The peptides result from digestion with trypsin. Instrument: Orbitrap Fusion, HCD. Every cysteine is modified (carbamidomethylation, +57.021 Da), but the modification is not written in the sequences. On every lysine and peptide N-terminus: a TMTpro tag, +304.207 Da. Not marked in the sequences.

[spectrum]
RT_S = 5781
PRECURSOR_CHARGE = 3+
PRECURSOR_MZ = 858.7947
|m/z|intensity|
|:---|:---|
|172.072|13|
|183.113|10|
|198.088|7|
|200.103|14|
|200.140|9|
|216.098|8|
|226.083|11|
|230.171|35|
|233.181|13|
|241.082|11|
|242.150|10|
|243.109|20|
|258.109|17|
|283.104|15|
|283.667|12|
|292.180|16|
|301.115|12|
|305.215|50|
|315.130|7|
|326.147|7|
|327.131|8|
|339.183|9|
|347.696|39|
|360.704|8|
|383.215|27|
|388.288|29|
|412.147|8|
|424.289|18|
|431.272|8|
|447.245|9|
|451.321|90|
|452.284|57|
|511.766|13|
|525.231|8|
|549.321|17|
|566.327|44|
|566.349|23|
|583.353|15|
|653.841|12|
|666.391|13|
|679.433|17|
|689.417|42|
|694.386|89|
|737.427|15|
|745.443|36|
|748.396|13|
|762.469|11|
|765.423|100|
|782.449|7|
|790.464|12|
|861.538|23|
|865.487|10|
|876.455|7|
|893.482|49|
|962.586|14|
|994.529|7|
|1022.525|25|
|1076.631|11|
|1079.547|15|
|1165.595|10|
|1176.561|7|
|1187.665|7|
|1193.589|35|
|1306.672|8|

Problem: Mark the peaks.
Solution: {"451.321": "y1+", "566.349": "y2+", "679.433": "y3+", "452.284": "b1+", "566.327": "b2+", "694.386": "b3+", "765.423": "b4+", "893.482": "b5+", "1022.525": "b6+", "1079.547": "b7+", "1193.589": "b8+", "1306.672": "b9+", "549.321": "y2-NH3+", "762.469": "y4-CH4SO+", "861.538": "y5-CH4SO+", "962.586": "y6-CH4SO+", "1076.631": "y7-CH4SO+", "876.455": "b5-NH3+", "1176.561": "b8-NH3+", "424.289": "a1+", "666.391": "a3+", "737.427": "a4+", "865.487": "a5+", "994.529": "a6+", "1165.595": "a8+", "172.072": "int. GN", "198.088": "int. NT-H2O", "200.103": "int. QA", "216.098": "int. NT", "242.150": "int. IQ", "243.109": "int. NQ", "258.109": "int. QE", "283.104": "int. EGN-H2O", "301.115": "int. EGN", "315.130": "int. QEG", "305.215": "intact tag"}

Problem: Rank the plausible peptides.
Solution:
- FNQAQEGNIQNTVM[Oxidation]LDK (90%)

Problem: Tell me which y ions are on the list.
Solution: y1, y2 and y3.

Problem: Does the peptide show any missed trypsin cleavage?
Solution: No.

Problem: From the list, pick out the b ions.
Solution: b1, b2, b3, b4, b5, b6, b7, b8 and b9.